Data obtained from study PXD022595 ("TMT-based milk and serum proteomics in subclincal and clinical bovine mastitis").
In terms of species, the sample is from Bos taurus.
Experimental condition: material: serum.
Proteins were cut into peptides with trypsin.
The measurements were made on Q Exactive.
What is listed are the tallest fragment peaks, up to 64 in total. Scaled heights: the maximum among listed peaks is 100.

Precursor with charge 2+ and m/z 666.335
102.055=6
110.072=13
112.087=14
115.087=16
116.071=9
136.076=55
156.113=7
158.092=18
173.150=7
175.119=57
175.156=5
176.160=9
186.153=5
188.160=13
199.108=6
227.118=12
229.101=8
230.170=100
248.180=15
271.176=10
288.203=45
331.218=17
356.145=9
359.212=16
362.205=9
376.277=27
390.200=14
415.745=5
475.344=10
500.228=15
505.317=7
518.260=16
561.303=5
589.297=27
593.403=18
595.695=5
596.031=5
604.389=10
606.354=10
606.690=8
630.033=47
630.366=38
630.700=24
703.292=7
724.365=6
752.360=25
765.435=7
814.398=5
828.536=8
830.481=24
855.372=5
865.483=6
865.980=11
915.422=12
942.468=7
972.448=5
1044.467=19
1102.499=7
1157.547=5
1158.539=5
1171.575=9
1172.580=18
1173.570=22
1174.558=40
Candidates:
- [+229.1629]-C[+57.0215]QAYYELR: confident, 99%
Calculated monoisotopic mass: 1330.6543 Da
Bonds covered: 7 of 7
Measured neutral mass: 1330.655 Da
Order not shown by the fragments: none
Identified fragments:
102.055=6 <Imm-E>
110.072=13 <none>
112.087=14 <Imm-R-NH3>
115.087=16 <none>
116.071=9 <none>
136.076=55 <Imm-Y>
156.113=7 <none>
158.092=18 <y1-NH3>
173.150=7 <none>
175.119=57 <y1>
175.156=5 <none>
176.160=9 <none>
186.153=5 <none>
188.160=13 <none>
199.108=6 <none>
227.118=12 <none>
229.101=8 <none>
230.170=100 <tag ion>
248.180=15 <none>
271.176=10 <y2-NH3>
288.203=45 <y2>
331.218=17 <none>
356.145=9 <none>
359.212=16 <none>
362.205=9 <a1>
376.277=27 <none>
390.200=14 <b1>
415.745=5 <none>
475.344=10 <none>
500.228=15 <none>
505.317=7 <none>
518.260=16 <b2>
561.303=5 <a3>
589.297=27 <b3>
593.403=18 <none>
595.695=5 <none>
596.031=5 <none>
604.389=10 <none>
606.354=10 <none>
606.690=8 <none>
630.033=47 <none>
630.366=38 <none>
630.700=24 <none>
703.292=7 <none>
724.365=6 <a4>
752.360=25 <b4>
765.435=7 <none>
814.398=5 <none>
828.536=8 <none>
830.481=24 <none>
855.372=5 <none>
865.483=6 <none>
865.980=11 <none>
915.422=12 <b5>
942.468=7 <y7>
972.448=5 <none>
1044.467=19 <b6>
1102.499=7 <none>
1157.547=5 <b7>
1158.539=5 <none>
1171.575=9 <none>
1172.580=18 <none>
1173.570=22 <none>
1174.558=40 <none>